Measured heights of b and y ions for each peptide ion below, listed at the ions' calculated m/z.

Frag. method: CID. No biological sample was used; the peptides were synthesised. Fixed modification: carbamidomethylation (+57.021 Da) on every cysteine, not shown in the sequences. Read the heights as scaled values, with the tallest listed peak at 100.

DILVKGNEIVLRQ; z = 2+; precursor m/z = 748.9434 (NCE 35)
229.118	9	b2+
303.178	4	y2+
313.697	1	b6++
342.202	27	b3+
379.232	1	y6++
416.262	8	y3+
435.240	1	b8++
436.253	1	y7++
441.271	9	b4+
464.764	1	y8++
491.782	1	b9++
515.330	11	y4+
528.812	24	y9++
541.316	1	b10++
569.366	2	b5+
578.346	18	y10++
626.387	5	b6+
628.414	11	y5+
634.888	24	y11++
675.909	28	b12++
691.430	25	y12++
740.430	20	b7+
757.457	4	y6+
869.473	3	b8+
871.500	10	y7+
928.521	100	y8+
982.557	3	b9+
1056.616	50	y9+
1081.625	4	b10+
1155.684	11	y10+
1194.709	3	b11+
1268.769	2	y11+
1350.810	1	b12+

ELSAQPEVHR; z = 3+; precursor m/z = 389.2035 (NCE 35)
156.593	1	y2++
175.119	1	y1+
243.134	1	b2+
270.648	1	y4++
312.178	11	y2+
319.174	3	y5++
330.166	1	b3+
383.204	1	y6++
401.203	1	b4+
411.246	1	y3+
418.722	32	y7++
462.238	100	y8++
496.246	1	b9++
518.780	1	y9++
529.262	1	b5+
540.289	1	y4+
626.314	1	b6+
637.342	2	y5+
755.357	1	b7+
765.400	1	y6+
836.437	1	y7+

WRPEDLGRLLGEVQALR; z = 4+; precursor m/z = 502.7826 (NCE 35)
172.097	1	b2++
175.119	3	y1+
180.124	1	y3++
244.153	4	y4++
285.145	1	b4++
288.203	6	y2+
293.687	5	y5++
337.510	1	b8+++
342.659	1	b5++
343.188	1	b2+
358.208	1	y6++
359.240	24	y3+
375.205	1	b9+++
385.572	2	y10+++
386.719	1	y7++
399.201	6	b6++
412.900	2	b10+++
431.907	2	b11+++
440.240	1	b3+
442.273	2	y12+++
443.261	1	y8++
474.921	16	b12+++
480.616	4	y13+++
487.299	38	y4+
505.762	1	b8++
507.944	4	b13+++
523.630	1	y14+++
550.630	13	b14+++
555.981	2	y15+++
562.304	3	b9++
569.283	1	b4+
574.309	10	b15+++
586.367	3	y5+
606.365	6	y11++
608.015	3	y16+++
612.004	1	b16+++
618.846	13	b10++
647.357	6	b11++
662.907	1	y12++
684.310	2	b5+
711.878	100	b12++
715.410	1	y6+
720.420	1	y13++
761.412	23	b13++
772.431	1	y7+
797.394	1	b6+
825.442	3	b14++
833.468	1	y15++
854.416	1	b7+
860.960	1	b15++
885.515	1	y8+
911.518	1	y16++
917.502	1	b16++

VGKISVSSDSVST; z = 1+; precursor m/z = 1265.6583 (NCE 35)
393.198	1	y4+
398.276	2	b4+
485.308	4	b5+
508.225	1	y5+
584.377	21	b6+
595.257	1	y6+
671.409	11	b7+
682.289	1	y7+
758.441	6	b8+
781.357	1	y8+
868.389	3	y9+
873.468	34	b9+
960.500	19	b10+
981.474	2	y10+
1059.568	100	b11+
1109.568	11	y11+
1146.600	50	b12+
1166.590	2	y12+

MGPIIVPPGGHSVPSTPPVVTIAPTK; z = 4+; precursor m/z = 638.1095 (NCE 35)
189.069	1	b2+
248.160	1	y2+
265.171	1	y5++
286.122	2	b3+
315.695	1	y6++
345.213	1	y3+
365.229	6	y7++
399.206	4	b4+
416.250	6	y4+
463.289	3	y9++
511.816	84	y10++
512.290	75	b5+
528.787	2	b11++
529.334	8	y5+
544.310	2	y16+++
562.340	2	y11++
563.317	4	y17+++
572.303	3	b12++
582.325	11	y18+++
605.856	8	y12++
611.359	14	b6+
614.676	7	y19+++
621.837	7	b13++
630.382	19	y6+
647.026	5	y20+++
654.382	2	y13++
670.363	4	b14++
680.049	10	y21+++
703.916	1	y14++
713.879	3	b15++
729.451	19	y7+
747.432	4	y15++
755.439	60	y23+++
764.403	100	b16++
787.790	3	y24+++
806.797	3	y25+++
812.929	2	b17++
815.962	2	y16++
828.519	5	y8+
844.473	2	y17++
861.456	1	b18++
862.486	13	b9+
910.990	19	b19++
919.507	1	b10+
921.510	2	y19++
925.572	18	y9+
960.524	6	b20++
970.036	1	y20++
1011.048	3	b21++
1019.570	1	y21++
1022.624	2	y10+
1056.566	1	b11+
1067.590	1	b22++
1123.672	1	y11+
1132.654	1	y23++
1151.635	1	b24++
1210.704	1	y12+
1242.666	2	b13+
1307.757	1	y13+
1339.719	1	b14+
1527.799	1	b16+

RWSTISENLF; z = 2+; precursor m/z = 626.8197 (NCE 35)
279.170	2	y2+
343.188	1	b2+
366.195	1	b6++
393.213	1	y3+
430.220	2	b3+
487.738	12	b8++
522.256	3	y4+
544.280	100	b9++
609.288	21	y5+
644.352	18	b5+
722.372	1	y6+
731.383	4	b6+
823.420	1	y7+
860.426	5	b7+
910.452	1	y8+
974.469	13	b8+
1087.553	8	b9+